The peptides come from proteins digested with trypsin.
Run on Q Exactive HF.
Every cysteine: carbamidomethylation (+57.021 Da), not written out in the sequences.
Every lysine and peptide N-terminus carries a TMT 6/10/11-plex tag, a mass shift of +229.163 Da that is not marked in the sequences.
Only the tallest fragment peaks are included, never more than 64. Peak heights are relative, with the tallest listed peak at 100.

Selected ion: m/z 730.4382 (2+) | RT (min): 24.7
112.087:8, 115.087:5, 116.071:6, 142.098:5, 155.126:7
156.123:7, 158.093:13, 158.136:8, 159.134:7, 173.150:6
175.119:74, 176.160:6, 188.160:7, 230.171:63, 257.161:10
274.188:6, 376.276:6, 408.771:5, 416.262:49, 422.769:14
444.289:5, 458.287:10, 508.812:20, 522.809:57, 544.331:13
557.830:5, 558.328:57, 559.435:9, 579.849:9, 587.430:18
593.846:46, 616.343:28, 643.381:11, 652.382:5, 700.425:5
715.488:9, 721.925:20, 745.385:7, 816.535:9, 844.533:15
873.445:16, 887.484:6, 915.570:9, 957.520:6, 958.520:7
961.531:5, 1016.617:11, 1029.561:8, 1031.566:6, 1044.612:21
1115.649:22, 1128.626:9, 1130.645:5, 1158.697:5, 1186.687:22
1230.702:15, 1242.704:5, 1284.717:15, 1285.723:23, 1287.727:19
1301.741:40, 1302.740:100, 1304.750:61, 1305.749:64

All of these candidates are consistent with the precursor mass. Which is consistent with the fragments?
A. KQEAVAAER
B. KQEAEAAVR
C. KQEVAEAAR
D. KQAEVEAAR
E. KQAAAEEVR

Choose B, KQEAEAAVR. Matches (b and y ions) = 10 for A, 18 for B, 8 for C, 8 for D and 9 for E.

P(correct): 99%
Fragment annotation:
y1 175.119
y2 274.188
y4 416.262
y6 616.343
y7 745.385
y8 873.445
b1 587.430
b2 715.488
b3 844.533
b4 915.570
b4²⁺ 458.287
b5 1044.612
b5²⁺ 522.809
b6 1115.649
b6²⁺ 558.328
b7 1186.687
b7²⁺ 593.846
b8²⁺ 643.381
y1-NH3 158.093
y2-NH3 257.161
a1 559.435
a3 816.535
a5 1016.617
a7 1158.697
parent-NH3²⁺ 721.925
imm(R-NH3) 112.087
tag ion 230.171